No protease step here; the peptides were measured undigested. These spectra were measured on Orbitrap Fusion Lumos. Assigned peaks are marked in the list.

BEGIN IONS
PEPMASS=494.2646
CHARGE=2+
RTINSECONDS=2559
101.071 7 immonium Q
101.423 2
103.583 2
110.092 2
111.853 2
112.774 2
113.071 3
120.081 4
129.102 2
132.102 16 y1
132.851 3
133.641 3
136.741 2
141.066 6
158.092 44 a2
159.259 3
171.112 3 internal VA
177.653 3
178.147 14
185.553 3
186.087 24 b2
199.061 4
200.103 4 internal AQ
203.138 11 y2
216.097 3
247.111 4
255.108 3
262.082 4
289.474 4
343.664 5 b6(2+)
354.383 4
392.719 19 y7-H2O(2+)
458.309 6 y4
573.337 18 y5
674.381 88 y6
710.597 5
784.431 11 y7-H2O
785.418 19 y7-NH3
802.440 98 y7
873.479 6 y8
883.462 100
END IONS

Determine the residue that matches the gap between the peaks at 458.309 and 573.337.
A difference of 115.028 is observed; it matches aspartate (D), residue mass 115.027.

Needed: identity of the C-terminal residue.
Leucine or isoleucine, symbol L/I.

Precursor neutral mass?
The expression (m/z − 1.00728) × 2 evaluates to 986.515 Da.

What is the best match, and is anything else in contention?
NAQTDRVAL (confidence 99%)

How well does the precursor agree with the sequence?
Error in ppm: +0.1 (calculated m/z 494.2645).

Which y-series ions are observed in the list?
y1, y2, y4, y5, y6, y7 and y8.